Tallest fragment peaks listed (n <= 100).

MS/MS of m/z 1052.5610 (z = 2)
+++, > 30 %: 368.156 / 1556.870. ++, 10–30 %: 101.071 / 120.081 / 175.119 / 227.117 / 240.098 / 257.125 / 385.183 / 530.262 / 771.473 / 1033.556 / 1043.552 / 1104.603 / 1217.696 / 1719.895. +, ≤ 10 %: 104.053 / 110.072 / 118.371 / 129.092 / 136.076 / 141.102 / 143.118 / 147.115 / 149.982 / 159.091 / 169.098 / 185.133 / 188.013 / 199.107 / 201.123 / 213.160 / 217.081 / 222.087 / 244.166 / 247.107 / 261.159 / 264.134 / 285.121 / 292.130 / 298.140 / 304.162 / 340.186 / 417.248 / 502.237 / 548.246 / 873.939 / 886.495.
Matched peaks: 175.119 = y1, 304.162 = y2, 417.248 = y3, 771.473 = y6, 886.495 = y7, 1104.603 = y9, 1217.696 = y10, 1556.870 = y13, 257.125 = b2, 385.183 = b3, 548.246 = b4, 240.098 = b2-17, 368.156 = b3-17, 101.071 = a1, 1043.552 = prec-18(2+), 264.134 = int. QY-28, 292.130 = int. QY, 340.186 = int. PEL, 120.081 = immonium F, 136.076 = immonium Y
Match: QQQYPELLAFDQLLIER
Assignment confidence: 0.99
Formula: C96H150N24O29; Monoisotopic mass: 2103.1001 Da; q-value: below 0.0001; Protein: phosphatidylinositol-3,4,5-trisphosphate 5-phosphatase (INPP5D, A0A8V0ZTL7); Location: 607-623; Species: Gallus gallus; Neutral mass: 2103.107 Da; Order taken from the database: P5-L7, A9-F10, Q12-L14

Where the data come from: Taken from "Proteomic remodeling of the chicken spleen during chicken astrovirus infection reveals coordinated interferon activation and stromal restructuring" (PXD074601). Source organism: Gallus gallus. Recorded for this sample: strain: specific-pathogen-free White Leghorn; material: spleen; time: 4 days post-infection. Digest: trypsin. Instrument = Q Exactive.